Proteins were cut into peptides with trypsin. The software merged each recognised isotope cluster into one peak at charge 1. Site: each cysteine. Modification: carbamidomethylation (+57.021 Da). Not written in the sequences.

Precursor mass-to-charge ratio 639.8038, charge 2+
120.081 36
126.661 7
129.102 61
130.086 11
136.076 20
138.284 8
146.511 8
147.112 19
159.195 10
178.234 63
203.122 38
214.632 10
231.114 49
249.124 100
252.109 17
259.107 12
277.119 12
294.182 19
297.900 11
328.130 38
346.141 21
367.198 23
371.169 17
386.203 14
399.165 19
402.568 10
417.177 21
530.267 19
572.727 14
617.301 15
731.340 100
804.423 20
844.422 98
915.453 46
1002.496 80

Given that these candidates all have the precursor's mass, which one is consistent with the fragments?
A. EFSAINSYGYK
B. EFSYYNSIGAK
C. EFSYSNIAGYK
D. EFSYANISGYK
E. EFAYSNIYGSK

EFSAINSYGYK, listed as A.

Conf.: 0.99
Interpreted peaks: 120.081 immonium F | 129.102 y1-H2O+ | 130.086 y1-NH3+ | 136.076 immonium Y | 147.112 y1+ | 249.124 a2+ | 259.107 b2-H2O+ | 277.119 b2+ | 346.141 b3-H2O+ | 367.198 y3+ | 386.203 int SAIN | 417.177 b4-H2O+ | 530.267 y4+ | 617.301 y5+ | 731.340 y6+ | 844.422 y7+ | 915.453 y8+ | 1002.496 y9+